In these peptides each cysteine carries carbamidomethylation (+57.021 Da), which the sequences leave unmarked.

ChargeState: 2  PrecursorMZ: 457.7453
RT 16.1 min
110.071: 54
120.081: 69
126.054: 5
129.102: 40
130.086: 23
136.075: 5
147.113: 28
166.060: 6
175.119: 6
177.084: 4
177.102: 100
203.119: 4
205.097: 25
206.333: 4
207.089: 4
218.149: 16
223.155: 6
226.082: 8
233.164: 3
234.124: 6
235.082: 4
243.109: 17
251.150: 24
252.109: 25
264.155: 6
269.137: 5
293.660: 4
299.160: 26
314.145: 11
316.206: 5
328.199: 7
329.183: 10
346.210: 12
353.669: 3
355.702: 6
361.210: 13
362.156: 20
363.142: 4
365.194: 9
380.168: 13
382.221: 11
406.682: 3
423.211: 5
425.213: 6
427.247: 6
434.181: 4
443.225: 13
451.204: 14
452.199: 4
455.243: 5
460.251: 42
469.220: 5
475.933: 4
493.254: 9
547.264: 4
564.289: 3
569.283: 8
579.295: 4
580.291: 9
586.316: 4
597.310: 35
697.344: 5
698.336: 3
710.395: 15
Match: GFLHNQAK
Reliability: almost certain
PTMs: none | Theoretical neutral mass: 913.4770 Da | Matched intensity: 79% | Precursor neutral mass: 913.476 Da | Stretches of unproven order: G1-F2
Fragment matches:
ion	m/z
H immonium	110.071
F immonium	120.081
y1-H2O	129.102
y1-NH3	130.086
y1	147.113
a2	177.102
b2	205.097
y2	218.149
LH-CO internal	223.155
NQ internal	243.109
LH internal	251.150
HN internal	252.109
y5²⁺	299.160
NQA internal	314.145
y3-H2O	328.199
y3-NH3	329.183
y3	346.210
y6²⁺	355.702
LHN internal	365.194
HNQ internal	380.168
a4	427.247
y4-NH3	443.225
HNQA internal	451.204
b4	455.243
y4	460.251
LHNQ internal	493.254
b5	569.283
y5-NH3	580.291
y5	597.310
b6	697.344
y6	710.395

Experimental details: Sample conditions: run type: standard. The experiment used HCD for fragmentation. The sample consists of synthetic peptides.